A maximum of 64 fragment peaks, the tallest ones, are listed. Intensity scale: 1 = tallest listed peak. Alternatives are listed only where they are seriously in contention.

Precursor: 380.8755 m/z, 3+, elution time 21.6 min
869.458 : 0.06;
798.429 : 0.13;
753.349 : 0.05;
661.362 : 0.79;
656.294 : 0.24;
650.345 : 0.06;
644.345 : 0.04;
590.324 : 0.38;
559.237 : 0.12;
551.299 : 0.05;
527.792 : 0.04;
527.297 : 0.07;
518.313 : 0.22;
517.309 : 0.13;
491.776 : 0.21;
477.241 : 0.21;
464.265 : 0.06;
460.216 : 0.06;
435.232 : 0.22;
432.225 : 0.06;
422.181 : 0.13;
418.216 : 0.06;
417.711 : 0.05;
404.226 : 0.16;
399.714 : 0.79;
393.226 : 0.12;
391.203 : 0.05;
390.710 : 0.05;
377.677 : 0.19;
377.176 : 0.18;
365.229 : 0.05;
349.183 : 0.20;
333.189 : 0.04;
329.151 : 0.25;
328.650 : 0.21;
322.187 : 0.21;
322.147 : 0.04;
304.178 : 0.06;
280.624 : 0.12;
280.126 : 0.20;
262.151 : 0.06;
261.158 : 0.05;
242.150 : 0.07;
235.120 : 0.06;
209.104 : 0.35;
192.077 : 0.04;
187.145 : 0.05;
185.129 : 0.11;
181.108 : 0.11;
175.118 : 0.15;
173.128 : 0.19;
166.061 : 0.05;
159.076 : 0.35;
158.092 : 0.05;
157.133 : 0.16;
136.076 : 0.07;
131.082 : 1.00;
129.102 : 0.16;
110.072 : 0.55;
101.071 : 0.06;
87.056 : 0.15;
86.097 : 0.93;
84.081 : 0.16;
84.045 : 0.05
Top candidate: SALAHALQSSR, 0.99
Modifications: none; Theoretical neutral mass: 1139.6047 Da; Precursor mass error: -0.0 ppm; Explained intensity: 67%; Backbone bonds with an ion: 10 of 10; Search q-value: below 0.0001; Taxon: Mus musculus; Precursor neutral mass: 1139.605 Da; Stretches of unproven order: none
Assignments: 84.045 imm Q-NH3; 86.097 imm L/I; 101.071 imm Q; 110.072 imm H; 131.082 a2; 157.133 int AL-CO; 158.092 y1-NH3; 159.076 b2; 175.118 y1; 181.108 int AH-CO; 185.129 int AL; 209.104 int AH; 242.150 int LQ; 262.151 y2; 322.187 int LAH; 349.183 y3; 390.710 y7-H2O^2+; 391.203 y7-NH3^2+; 393.226 int ALAH; 399.714 y7^2+; 435.232 y8^2+; 460.216 y4-NH3; 477.241 y4; 491.776 y9^2+; 527.297 y10^2+; 551.299 b6; 590.324 y5; 661.362 y6; 798.429 y7; 869.458 y8

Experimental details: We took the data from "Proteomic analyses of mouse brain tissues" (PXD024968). The sample derives from Mus musculus. Enzymatic digestion was performed using trypsin. Which instrument and fragmentation? Q Exactive HF and HCD.